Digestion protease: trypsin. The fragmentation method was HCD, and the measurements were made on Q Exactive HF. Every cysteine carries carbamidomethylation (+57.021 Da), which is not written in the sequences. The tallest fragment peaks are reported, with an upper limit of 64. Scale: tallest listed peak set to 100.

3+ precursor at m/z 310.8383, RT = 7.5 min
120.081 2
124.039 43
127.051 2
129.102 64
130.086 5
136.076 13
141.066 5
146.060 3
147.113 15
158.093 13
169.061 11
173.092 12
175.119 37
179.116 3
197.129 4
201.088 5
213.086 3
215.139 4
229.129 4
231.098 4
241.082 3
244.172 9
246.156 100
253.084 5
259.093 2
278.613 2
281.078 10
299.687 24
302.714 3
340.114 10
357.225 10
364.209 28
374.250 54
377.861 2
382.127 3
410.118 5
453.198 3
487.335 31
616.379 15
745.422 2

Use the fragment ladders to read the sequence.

The 3+ precursor at m/z 310.8383 corresponds to a neutral mass of 929.493 Da.

Start at 19.018 (water plus a proton) and follow the y series from the C-terminus:
y1 175.119: +156.101 = R
y2 246.156: +71.037 = A
y3 374.250: +128.094 = K
y4 487.335: +113.085 = L/I
y5 616.379: +129.044 = E
y6 745.422: +129.043 = E
Remaining mass between the last y ion and MH+: 185.08 = a mass that would fit A + N, or G + Q

Combined: [185.08]EELKAR. These steps give only the mass of each gap. Any L could be I.

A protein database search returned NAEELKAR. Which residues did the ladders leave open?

Gap 185.08 -> NA (185.080)
Whole peptide: calculated 929.493 Da, measured 929.493.

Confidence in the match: confident, 99%
Peak assignments:
m/z 158.093: a(2)
m/z 169.061: b(2)-NH3
m/z 173.092: internal AE-CO
m/z 175.119: y(1)
m/z 179.116: y(3)-NH3++
m/z 201.088: internal AE
m/z 229.129: y(2)-NH3
m/z 231.098: internal EE-CO
m/z 241.082: internal EE-H2O
m/z 244.172: y(4)++
m/z 246.156: y(2)
m/z 259.093: internal EE
m/z 299.687: y(5)-H2O++
m/z 357.225: y(3)-NH3
m/z 364.209: y(6)-H2O++
m/z 374.250: y(3)
m/z 487.335: y(4)
m/z 616.379: y(5)
m/z 745.422: y(6)